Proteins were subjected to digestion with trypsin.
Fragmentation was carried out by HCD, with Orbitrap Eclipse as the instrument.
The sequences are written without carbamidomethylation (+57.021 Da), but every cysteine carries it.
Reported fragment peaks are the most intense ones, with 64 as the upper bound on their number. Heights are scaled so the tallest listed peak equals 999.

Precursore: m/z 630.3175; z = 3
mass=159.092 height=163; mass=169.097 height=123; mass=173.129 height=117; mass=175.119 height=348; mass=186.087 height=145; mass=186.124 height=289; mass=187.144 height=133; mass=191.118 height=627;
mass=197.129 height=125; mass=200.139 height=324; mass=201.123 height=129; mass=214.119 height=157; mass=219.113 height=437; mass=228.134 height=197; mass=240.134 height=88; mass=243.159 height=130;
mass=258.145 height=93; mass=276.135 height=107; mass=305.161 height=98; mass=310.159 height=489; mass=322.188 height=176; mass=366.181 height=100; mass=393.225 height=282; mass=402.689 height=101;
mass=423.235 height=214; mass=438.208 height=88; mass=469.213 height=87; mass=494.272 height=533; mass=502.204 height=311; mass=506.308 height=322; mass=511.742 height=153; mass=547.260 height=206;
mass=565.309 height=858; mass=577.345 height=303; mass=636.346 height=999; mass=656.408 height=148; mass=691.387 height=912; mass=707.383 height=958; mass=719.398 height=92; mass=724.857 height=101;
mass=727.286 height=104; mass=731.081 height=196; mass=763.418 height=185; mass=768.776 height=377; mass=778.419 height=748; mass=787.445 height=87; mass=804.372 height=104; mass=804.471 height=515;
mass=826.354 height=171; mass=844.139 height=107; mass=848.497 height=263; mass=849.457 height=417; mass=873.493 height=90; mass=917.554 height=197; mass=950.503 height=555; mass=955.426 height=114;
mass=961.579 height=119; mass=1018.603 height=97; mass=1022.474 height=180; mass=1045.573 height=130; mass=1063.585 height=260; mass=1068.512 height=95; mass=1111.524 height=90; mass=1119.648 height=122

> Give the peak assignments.
175.119 -> y1 +R; 322.188 -> y2 +F; 423.235 -> y3 +T; 494.272 -> y4 +A; 565.309 -> y5 +A; 636.346 -> y6 +A; 707.383 -> y7 +A; 778.419 -> y8 +A; 849.457 -> y9 +A; 950.503 -> y10 +T; 1063.585 -> y11 +L; 219.113 -> b2 +AF; 366.181 -> b3 +F; 727.286 -> b7; 826.354 -> b8 +V; 1111.524 -> b11 +LTA; 305.161 -> y2-NH3; 1045.573 -> y11-H2O; 1022.474 -> b10-H2O; 191.118 -> a2; 214.119 -> internal AAA

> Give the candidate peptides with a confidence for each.
AFFGGSCVLTAAAAAATFR
ID confidence: 0.99
Not ruled out: none found

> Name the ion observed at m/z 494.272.
m/z 494.272 is identified as y4, representing the last 4 residues (ATFR), charge 1+.

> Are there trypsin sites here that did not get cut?
Zero missed sites.

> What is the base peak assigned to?
m/z: 636.346 | Ion: y6 | Description: the last 6 residues (AAATFR), charge 1+

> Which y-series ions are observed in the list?
y1, y2, y3, y4, y5, y6, y7, y8, y9, y10 and y11.